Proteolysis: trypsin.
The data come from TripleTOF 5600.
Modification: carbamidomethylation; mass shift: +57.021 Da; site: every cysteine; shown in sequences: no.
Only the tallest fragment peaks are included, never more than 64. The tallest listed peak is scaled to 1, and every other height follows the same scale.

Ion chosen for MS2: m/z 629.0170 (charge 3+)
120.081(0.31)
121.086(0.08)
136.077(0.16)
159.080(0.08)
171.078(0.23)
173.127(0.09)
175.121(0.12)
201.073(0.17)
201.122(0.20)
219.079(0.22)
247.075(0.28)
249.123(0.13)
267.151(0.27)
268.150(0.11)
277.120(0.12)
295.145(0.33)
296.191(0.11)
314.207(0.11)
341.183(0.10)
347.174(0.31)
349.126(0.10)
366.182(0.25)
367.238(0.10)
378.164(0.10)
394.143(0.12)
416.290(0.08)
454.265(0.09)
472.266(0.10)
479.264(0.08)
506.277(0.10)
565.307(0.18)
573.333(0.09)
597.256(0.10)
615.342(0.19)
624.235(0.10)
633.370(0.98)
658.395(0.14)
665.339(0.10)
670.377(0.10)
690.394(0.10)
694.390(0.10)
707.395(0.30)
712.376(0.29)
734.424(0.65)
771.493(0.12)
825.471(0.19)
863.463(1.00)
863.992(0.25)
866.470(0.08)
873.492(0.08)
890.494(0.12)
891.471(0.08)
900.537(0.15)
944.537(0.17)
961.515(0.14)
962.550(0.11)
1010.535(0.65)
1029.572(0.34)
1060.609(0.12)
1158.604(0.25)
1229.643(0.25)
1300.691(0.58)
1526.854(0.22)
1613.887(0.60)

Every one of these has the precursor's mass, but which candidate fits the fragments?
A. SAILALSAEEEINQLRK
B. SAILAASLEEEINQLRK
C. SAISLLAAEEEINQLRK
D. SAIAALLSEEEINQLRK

C, namely SAISLLAAEEEINQLRK. b and y ions matched to peaks: 9 for A, 8 for B, 12 for C and 8 for D.

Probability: 99%
Fragment assignments: {"int ISL": 314.207, "b4-H2O+": 341.183, "y3+": 416.290, "b5-H2O+": 454.265, "y8-H2O++": 506.277, "y5+": 658.395, "y12++": 707.395, "y6+": 771.493, "y15++": 863.992, "y16-H2O++": 890.494, "y7+": 900.537, "y8+": 1029.572, "y9+": 1158.604, "y10+": 1229.643, "y11+": 1300.691, "y13+": 1526.854, "y14+": 1613.887}